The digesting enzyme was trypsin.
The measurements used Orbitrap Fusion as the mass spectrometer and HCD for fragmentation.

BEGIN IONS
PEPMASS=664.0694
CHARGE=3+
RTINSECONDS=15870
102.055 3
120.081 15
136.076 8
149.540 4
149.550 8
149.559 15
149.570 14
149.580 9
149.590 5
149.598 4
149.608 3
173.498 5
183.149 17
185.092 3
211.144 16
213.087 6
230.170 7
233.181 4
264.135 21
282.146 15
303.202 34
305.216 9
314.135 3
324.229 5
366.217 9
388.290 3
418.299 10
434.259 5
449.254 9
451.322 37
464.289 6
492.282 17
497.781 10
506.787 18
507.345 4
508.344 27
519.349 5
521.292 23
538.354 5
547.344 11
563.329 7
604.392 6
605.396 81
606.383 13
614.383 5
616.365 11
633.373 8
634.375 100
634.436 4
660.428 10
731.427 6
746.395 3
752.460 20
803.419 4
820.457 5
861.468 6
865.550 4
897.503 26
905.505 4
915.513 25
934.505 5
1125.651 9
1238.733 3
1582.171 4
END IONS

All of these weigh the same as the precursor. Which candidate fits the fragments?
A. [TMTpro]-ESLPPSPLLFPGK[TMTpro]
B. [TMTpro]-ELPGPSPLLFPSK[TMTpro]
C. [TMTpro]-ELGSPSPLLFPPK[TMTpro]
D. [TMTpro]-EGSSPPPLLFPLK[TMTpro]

A - [TMTpro]-ESLPPSPLLFPGK[TMTpro]. Totals of matched b and y ions: 13 for A, 4 for B, 3 for C and 2 for D.

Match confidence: firm
Ions assigned: 102.055 [imm E] | 120.081 [imm F] | 183.149 [int LP-CO] | 185.092 [int PS] | 211.144 [int LP] | 264.135 [int PPS-H2O] | 282.146 [int PPS] | 303.202 [y(3)^2+] | 305.216 [tag ion] | 324.229 [int PLL] | 434.259 [b(1)] | 451.322 [y(1)] | 492.282 [int PPSPL] | 508.344 [y(2)] | 521.292 [b(2)] | 605.396 [y(3)] | 606.383 [a(3)] | 616.365 [b(3)-H2O] | 634.375 [b(3)] | 731.427 [b(4)] | 752.460 [y(4)] | 865.550 [y(5)] | 897.503 [b(6)-H2O] | 915.513 [b(6)] | 1125.651 [b(8)] | 1238.733 [b(9)]